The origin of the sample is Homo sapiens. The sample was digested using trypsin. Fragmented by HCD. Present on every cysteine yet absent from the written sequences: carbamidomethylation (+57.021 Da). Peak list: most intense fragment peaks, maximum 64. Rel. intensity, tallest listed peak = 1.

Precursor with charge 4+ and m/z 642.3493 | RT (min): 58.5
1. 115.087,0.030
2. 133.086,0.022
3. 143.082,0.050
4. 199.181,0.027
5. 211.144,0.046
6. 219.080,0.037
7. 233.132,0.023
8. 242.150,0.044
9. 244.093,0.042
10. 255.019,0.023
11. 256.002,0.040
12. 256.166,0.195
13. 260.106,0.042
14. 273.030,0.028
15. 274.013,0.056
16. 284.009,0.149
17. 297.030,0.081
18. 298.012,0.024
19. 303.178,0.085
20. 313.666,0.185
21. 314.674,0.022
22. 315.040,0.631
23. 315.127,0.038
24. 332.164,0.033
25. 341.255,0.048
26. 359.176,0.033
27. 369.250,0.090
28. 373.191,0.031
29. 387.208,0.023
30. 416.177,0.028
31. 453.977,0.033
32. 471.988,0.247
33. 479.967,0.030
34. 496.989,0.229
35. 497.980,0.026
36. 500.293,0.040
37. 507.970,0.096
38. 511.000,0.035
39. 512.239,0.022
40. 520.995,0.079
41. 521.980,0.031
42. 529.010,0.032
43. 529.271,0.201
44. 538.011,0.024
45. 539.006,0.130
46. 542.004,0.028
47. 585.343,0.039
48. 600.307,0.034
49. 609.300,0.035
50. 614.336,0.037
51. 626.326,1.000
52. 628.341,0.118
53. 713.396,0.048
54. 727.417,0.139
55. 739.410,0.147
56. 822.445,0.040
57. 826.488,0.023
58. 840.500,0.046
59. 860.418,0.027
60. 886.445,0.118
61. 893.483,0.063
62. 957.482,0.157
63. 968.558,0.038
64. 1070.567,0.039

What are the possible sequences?
- AALIMQVLQLTADQIAM(ox)LPPEQR	high, 99%

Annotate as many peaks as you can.
115.087 (a2); 143.082 (b2); 211.144 (int. LP); 219.080 (int. AM(ox)); 242.150 (int. LQ); 244.093 (int. DQ); 256.166 (b3); 260.106 (int. MQ); 303.178 (y2); 313.666 (y5(2+)); 332.164 (int. IAM(ox)); 341.255 (a4); 359.176 (int. MQV); 369.250 (b4); 373.191 (int. IMQ); 416.177 (int. TADQ); 500.293 (b5); 529.271 (y4); 609.300 (y5-17); 626.326 (y5); 727.417 (b7); 739.410 (y6); 822.445 (y7-64); 840.500 (b8); 886.445 (y7); 893.483 (y8-64); 957.482 (y8); 968.558 (b9); 1070.567 (y9)